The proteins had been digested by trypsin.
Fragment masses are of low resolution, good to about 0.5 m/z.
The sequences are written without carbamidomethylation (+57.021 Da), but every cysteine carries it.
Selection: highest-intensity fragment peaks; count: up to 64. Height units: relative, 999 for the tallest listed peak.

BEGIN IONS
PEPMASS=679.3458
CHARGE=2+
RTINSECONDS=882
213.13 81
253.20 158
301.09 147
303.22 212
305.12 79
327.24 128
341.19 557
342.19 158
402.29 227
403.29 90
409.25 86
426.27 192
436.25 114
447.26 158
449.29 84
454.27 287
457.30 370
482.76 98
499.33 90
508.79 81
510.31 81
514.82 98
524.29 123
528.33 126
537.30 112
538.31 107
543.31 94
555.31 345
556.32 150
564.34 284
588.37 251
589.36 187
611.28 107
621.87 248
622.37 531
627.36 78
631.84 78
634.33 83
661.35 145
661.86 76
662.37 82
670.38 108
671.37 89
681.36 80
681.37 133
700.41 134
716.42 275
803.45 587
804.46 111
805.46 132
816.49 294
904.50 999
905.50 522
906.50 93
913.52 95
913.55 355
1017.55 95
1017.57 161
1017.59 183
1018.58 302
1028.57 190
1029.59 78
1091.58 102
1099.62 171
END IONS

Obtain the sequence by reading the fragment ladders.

The precursor ion (m/z 679.3458, charge 2+) has a neutral mass of 1356.677 Da.

The y series goes from the C-terminus, and its starting value is water plus a proton (19.018):
y2 303.22: +284.20 = possibly F + H, or H + M(+15.99), or K/Q + R
y3 402.29: +99.07 = V
y4 588.37: +186.08 = W
y5 716.42: +128.05 = K/Q
y6 803.45: +87.03 = S
y7 904.50: +101.05 = T
y8 1017.59: +113.09 = L/I
Between the last y ion and the whole peptide (MH+): 340.09 = a gap of unknown composition

b series read N-terminus first; origin at a proton (1.007):
b2 213.13: +212.12 = possibly D + P, or L/I + V
b3 341.19: +128.06 = K/Q
b4 454.27: +113.08 = L/I
b5 555.31: +101.04 = T

That gives {212.12}(K/Q)LTS(K/Q)WV{284.20}; these steps do not settle the rest. Any L could be I.

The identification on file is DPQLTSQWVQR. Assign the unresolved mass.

212.12 = DP (calculated 212.080)
284.20 = QR (calculated 284.160)
The whole peptide comes to 1356.679 Da, against 1356.677 measured.

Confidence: firm
Fragment assignments: b2 (213.13) | y2 (303.22) | b3 (341.19) | y3 (402.29) | a4 (426.27) | b4-H2O (436.25) | b4 (454.27) | b5-H2O (537.30) | b5 (555.31) | b5 iso1 (556.32) | y4 (588.37) | y10++ (621.87) | precursor-H2O++ (670.38) | y5 (716.42) | y6 (803.45) | y6 iso1 (804.46) | y7 (904.50) | y7 iso1 (905.50) | y8 (1017.59)